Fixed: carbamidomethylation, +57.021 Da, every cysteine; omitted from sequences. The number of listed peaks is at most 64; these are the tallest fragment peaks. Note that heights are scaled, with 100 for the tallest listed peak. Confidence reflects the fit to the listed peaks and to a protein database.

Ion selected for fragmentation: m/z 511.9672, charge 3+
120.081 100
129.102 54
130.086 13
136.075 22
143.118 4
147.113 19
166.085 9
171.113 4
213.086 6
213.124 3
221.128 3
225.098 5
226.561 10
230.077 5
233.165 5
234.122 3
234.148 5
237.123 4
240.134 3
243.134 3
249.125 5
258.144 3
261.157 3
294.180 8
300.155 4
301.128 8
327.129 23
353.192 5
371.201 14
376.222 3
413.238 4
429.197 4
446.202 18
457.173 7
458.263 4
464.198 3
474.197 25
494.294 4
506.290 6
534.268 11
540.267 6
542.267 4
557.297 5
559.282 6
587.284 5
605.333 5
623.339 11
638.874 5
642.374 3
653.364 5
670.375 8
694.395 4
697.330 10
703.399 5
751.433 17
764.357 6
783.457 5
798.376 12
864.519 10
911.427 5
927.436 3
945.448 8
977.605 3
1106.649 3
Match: KEGLEIIKESLFK
Assignment confidence: 99%
Other candidates: none
Mods: none; Precursor error: -1.1 ppm; From protein: ATPase component of various ABC-type transport systems with duplicated ATPase domain (Ferpe_0405, H9UAK2); Measured neutral mass: 1532.880 Da; Order taken from the database: G3-L4, S10-L11
Assignments: y1+ = 147.113 | y2+ = 294.180 | y4+ = 494.294 | y5+ = 623.339 | y6+ = 751.433 | y6++ = 376.222 | y7+ = 864.519 | y8+ = 977.605 | y9+ = 1106.649 | y11++ = 638.874 | y12++ = 703.399 | b2+ = 258.144 | b5+ = 557.297 | b6+ = 670.375 | b7+ = 783.457 | b12++ = 694.395 | y1-H2O+ = 129.102 | y1-NH3+ = 130.086 | y5-H2O+ = 605.333 | b2-H2O+ = 240.134 | b5-NH3+ = 540.267 | prec-NH3+++ = 506.290 | int. GL-CO = 143.118 | int. GL = 171.113 | int. LF-CO = 233.165 | int. LE = 243.134 | int. LF = 261.157 | int. EGL = 300.155 | int. GLEI = 413.238 | int. EGLE = 429.197 | int. IKES = 458.263 | imm(F) = 120.081

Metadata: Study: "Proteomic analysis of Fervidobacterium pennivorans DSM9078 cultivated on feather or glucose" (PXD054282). Organism: Fervidobacterium pennivorans DSM 9078. Proteolytic enzyme: trypsin. Instrument: Orbitrap Exploris 480.